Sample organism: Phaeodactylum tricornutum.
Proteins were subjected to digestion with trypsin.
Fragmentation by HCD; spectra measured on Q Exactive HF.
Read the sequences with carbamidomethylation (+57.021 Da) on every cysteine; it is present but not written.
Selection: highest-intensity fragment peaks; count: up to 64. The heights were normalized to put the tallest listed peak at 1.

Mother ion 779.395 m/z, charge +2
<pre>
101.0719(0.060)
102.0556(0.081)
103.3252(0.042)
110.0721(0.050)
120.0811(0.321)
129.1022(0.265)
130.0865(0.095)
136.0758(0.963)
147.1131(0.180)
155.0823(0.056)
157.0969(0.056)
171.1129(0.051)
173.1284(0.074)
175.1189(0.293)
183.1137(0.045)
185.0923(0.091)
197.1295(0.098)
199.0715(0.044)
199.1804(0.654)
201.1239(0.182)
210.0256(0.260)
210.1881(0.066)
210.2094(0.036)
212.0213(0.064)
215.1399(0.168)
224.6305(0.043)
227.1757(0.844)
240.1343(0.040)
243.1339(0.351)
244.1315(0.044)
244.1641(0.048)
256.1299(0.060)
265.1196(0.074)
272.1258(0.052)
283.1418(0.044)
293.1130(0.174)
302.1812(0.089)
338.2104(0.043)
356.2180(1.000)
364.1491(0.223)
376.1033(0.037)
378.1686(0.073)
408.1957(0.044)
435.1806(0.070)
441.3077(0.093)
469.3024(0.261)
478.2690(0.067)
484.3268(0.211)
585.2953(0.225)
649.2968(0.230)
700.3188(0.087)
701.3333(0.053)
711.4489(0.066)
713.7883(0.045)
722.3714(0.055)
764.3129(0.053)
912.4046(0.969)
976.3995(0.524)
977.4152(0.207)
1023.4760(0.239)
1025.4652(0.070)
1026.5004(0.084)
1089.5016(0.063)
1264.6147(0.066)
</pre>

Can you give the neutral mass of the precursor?
It comes to 1556.775 Da, via (m/z − 1.00728) × 2.

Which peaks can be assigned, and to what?
175.12 = y1 +R | 649.30 = y5 | 976.40 = y8 +PDD | 227.18 = b2 +LL | 356.22 = b3 +E | 469.30 = b4 +I | 585.30 = y5-CH4SO | 912.40 = y8-CH4SO | 338.21 = b3-H2O | 199.18 = a2 | 441.31 = a4 | 102.06 = E immonium

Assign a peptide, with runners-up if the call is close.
{"LLEIIPDDTPM[Oxidation]ER": "99%"}

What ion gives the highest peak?
Identity of m/z 356.2180: b3 - the first 3 residues (LLE), charge 1+.

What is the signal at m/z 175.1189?
The ion y1 gives the peak at m/z 175.1189; it corresponds to the last residue (R), charge 1+.

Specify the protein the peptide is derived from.
Plastid division protein FtsZ (PHATRDRAFT_56243, B7GDG0), residues 242 to 254.

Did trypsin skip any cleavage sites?
Missed sites: 0.